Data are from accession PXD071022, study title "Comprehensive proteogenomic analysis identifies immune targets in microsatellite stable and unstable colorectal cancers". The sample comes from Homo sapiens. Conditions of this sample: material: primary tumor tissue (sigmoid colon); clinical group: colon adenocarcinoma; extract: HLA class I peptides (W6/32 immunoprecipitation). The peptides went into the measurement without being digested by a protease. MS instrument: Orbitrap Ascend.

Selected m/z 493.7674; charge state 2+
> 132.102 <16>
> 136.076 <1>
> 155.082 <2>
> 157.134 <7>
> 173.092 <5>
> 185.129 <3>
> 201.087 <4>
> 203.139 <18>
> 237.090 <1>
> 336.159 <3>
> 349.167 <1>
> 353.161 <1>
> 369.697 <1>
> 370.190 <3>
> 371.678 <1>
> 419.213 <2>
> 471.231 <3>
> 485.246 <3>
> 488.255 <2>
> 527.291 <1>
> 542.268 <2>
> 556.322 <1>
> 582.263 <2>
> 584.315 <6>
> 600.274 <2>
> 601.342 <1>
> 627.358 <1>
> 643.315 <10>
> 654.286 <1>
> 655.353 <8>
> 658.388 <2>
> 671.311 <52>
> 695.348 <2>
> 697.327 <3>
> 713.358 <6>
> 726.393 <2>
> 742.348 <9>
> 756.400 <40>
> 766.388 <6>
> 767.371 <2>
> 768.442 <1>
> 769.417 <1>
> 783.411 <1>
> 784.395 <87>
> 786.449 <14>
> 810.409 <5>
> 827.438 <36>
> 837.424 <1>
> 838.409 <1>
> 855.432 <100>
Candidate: AEQRGELAI
Probability correct: 0.80
Also possible: AEQRGELAL - 0.20
Neutral mass: 985.520 Da
Explained peaks (best match): 132.102 -> y1+ | 173.092 -> a2+ | 185.129 -> y2-H2O+ | 201.087 -> b2+ | 203.139 -> y2+ | 336.159 -> b6++ | 419.213 -> b8-H2O++ | 471.231 -> internal-EQRG | 485.246 -> b4+ | 542.268 -> b5+ | 643.315 -> a6+ | 654.286 -> b6-NH3+ | 658.388 -> y6+ | 671.311 -> b6+ | 756.400 -> a7+ | 766.388 -> b7-H2O+ | 767.371 -> b7-NH3+ | 768.442 -> y7-H2O+ | 769.417 -> y7-NH3+ | 784.395 -> b7+ | 786.449 -> y7+ | 827.438 -> a8+ | 837.424 -> b8-H2O+ | 838.409 -> b8-NH3+ | 855.432 -> b8+